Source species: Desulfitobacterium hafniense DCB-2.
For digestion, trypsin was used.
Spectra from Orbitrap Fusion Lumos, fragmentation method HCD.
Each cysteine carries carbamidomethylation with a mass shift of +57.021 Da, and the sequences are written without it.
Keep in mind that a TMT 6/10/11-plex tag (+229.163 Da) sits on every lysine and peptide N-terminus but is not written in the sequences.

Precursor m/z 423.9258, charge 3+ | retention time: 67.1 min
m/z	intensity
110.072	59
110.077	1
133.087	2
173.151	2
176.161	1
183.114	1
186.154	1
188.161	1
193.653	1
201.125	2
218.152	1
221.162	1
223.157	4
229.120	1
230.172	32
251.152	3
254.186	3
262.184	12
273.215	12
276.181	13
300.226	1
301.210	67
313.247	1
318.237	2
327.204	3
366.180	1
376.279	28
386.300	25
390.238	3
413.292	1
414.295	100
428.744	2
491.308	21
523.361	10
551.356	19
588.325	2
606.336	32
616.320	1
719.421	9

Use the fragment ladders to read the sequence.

Given a precursor m/z of 423.9258 and a charge of 3+, the neutral mass equals 1268.756 Da.

Here is the y series, read from the C-terminus and starting from water plus a proton (19.018):
y1 376.279: +357.261 = K(+229.16)
y2 491.308: +115.029 = D
y3 606.336: +115.028 = D
y4 719.421: +113.085 = L/I
Subtracting the last y ion from MH+: 550.34 = a gap of unknown composition

In the b series, reading runs from the N-terminus and begins at a proton (1.007):
b1 301.210: +300.203 = A with the terminal +229.16
b2 414.295: +113.085 = L/I
b3 551.356: +137.061 = H

The matching peptide is AIHLDDK; 1268.749 Da is its calculated mass. The ladders do not distinguish L from I.

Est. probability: 99%
Peak labels:
  110.072 imm. H
  201.125 internal-LD-CO
  223.157 internal-IH-CO
  229.120 internal-LD
  230.172 cleaved tag
  251.152 internal-IH
  273.215 a1
  276.181 b3^2
  301.210 b1
  366.180 internal-HLD
  376.279 y1
  386.300 a2
  390.238 b5^2
  414.295 b2
  428.744 y5^2
  491.308 y2
  523.361 a3
  551.356 b3
  588.325 y3-H2O
  606.336 y3
  719.421 y4